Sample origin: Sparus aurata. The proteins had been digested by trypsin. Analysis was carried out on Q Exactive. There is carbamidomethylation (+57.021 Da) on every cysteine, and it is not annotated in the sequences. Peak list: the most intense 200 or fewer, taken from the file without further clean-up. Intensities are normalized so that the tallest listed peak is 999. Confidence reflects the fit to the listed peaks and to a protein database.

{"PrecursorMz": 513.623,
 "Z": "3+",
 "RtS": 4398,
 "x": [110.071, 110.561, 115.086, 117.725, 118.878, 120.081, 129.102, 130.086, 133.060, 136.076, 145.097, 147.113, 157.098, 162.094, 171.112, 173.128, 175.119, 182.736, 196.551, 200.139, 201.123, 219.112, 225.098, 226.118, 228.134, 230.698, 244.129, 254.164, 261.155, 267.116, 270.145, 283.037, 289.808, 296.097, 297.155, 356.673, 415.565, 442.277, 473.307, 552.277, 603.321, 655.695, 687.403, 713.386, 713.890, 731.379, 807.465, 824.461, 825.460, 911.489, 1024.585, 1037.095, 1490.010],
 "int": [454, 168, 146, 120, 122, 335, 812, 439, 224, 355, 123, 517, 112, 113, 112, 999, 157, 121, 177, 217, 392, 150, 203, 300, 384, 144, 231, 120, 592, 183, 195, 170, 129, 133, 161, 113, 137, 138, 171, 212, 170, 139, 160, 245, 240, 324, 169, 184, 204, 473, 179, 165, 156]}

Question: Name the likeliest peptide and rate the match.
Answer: {"ISSLNLSHVDLVNK": 0.99}

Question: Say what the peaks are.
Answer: {"147.113": "y1", "261.155": "y2", "473.307": "y4", "687.403": "y6", "824.461": "y7", "911.489": "y8", "1024.585": "y9", "713.386": "y13²⁺", "201.123": "b2", "129.102": "y1-H2O", "130.086": "y1-NH3", "244.129": "y2-NH3", "270.145": "b3-H2O", "173.128": "a2", "200.139": "internal LN-CO", "225.098": "internal SH", "228.134": "internal LN", "110.071": "imm. H", "713.890": "y13²⁺+i"}

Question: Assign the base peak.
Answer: m/z 173.128 is due to a2, that is, the first 2 residues (IS), charge 1+, minus CO.

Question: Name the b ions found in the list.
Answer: b2.

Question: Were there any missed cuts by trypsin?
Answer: No site was missed.

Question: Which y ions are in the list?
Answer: y1, y2, y4, y6, y7, y8, y9 and y13.